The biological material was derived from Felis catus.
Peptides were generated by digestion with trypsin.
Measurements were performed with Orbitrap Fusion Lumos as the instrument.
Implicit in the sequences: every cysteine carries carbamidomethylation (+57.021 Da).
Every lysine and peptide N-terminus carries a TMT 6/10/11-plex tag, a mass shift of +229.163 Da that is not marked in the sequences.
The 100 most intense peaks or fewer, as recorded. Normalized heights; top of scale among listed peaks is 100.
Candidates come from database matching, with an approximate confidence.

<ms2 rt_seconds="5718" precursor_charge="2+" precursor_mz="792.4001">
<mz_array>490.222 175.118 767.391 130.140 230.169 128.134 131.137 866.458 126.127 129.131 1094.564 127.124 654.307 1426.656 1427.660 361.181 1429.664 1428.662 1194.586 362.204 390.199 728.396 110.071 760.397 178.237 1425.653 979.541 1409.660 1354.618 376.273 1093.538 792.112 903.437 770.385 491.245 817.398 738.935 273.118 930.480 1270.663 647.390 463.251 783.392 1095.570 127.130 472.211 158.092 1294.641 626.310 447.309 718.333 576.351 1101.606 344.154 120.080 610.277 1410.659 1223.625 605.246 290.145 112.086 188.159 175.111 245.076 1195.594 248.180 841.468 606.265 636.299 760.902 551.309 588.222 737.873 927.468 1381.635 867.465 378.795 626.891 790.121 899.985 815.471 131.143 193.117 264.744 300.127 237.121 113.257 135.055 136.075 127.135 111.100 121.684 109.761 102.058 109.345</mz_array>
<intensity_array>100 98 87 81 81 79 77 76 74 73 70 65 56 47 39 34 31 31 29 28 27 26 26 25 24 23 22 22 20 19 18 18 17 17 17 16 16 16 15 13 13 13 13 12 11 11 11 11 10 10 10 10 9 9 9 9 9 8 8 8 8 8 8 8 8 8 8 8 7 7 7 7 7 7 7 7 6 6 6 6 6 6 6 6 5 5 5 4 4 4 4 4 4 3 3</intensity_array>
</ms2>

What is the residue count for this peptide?
A total of 11 residues.

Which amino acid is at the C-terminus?
R (arginine).

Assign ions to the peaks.
112.086 = imm R-NH3; 126.127 = tag reporter; 127.124 = tag reporter; 127.130 = tag reporter; 127.135 = tag reporter; 128.134 = tag reporter; 129.131 = tag reporter; 130.140 = tag reporter; 131.137 = tag reporter; 131.143 = tag reporter; 136.075 = imm Y; 158.092 = y1-NH3; 175.118 = y1; 230.169 = whole tag; 245.076 = int DE; 273.118 = y2-NH3; 290.145 = y2; 344.154 = y3-NH3; 361.181 = y3; 362.204 = a1; 390.199 = b1; 463.251 = a2; 472.211 = y4-H2O; 490.222 = y4; 491.245 = b2; 588.222 = y5-NH3; 605.246 = y5; 626.310 = a3; 636.299 = b3-H2O; 654.307 = b3; 718.333 = y6; 767.391 = b4; 783.392 = precursor-H2O^2; 817.398 = y7; 866.458 = b5; 867.465 = b5 iso1; 930.480 = y8; 979.541 = b6; 1093.538 = y9; 1094.564 = b7; 1095.570 = b7 iso1; 1194.586 = y10; 1195.594 = y10 iso1; 1223.625 = b8; 1294.641 = b9; 1409.660 = b10; 1410.659 = b10 iso1

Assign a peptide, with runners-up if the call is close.
CTYLVLDEADR (almost certain, 99%)